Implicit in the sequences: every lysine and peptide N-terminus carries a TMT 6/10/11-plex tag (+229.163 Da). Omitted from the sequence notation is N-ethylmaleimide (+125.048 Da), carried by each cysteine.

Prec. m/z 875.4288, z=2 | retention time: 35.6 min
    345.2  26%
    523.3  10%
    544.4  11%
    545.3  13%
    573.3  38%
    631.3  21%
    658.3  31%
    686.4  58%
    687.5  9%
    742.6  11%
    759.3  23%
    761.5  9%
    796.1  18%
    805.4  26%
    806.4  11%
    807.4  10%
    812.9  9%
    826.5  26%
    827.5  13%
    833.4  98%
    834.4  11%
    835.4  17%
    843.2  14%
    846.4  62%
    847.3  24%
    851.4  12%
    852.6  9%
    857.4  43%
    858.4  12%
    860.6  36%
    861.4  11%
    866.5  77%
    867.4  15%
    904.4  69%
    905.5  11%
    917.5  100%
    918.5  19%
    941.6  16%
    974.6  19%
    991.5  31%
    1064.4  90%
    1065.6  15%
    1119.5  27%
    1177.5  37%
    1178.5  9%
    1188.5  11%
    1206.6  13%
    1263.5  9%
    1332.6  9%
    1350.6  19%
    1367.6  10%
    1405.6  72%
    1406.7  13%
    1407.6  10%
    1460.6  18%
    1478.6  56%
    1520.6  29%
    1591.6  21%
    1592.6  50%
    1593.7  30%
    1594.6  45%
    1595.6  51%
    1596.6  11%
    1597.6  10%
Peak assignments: 544.4 -> y5, 631.3 -> y6 +S, 759.3 -> y7 +Q, 846.4 -> y8 +S, 917.5 -> y9 +A, 1064.4 -> y10 +F, 1177.5 -> y11 +L, 1405.6 -> y12 +C, 345.2 -> b1 +D, 573.3 -> b2 +C, 686.4 -> b3 +L, 833.4 -> b4 +F, 904.4 -> b5 +A, 991.5 -> b6 +S, 1119.5 -> b7 +Q, 1206.6 -> b8 +S, 1263.5 -> b9 +G, 1350.6 -> b10 +S, 1478.6 -> b11 +Q, 1188.5 -> b8-H2O, 1332.6 -> b10-H2O, 1460.6 -> b11-H2O, 545.3 -> a2, 658.3 -> a3, 805.4 -> a4, 866.5 -> p-H2O++, 687.5 -> b3 iso1, 834.4 -> b4 iso1, 847.3 -> y8 iso1, 905.5 -> b5 iso1, 918.5 -> y9 iso1, 1065.6 -> y10 iso1, 1178.5 -> y11 iso1, 1406.7 -> y12 iso1
Rank 1: DCLFASQSGSQPR (99%)
Modified residues: only the fixed ones | Molecular formula: C71[13C]4H117N20[15N]O25S | Calculated monoisotopic mass: 1748.8355 Da | Backbone bonds with an ion: 11 of 12 | Protein match: Alpha-mannosidase 2 (Man2a1, P27046) | Protein positions: 114-126 | Protein's organism: Mus musculus | Order not fixed by the main ion series: P12-R13

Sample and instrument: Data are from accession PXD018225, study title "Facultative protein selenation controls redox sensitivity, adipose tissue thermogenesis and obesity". The sample was taken from Mus musculus. Peptides were generated by digestion with trypsin. The spectra come from LTQ Orbitrap Velos, and fragmentation was by CID. Fragment tolerance: 0.5 m/z.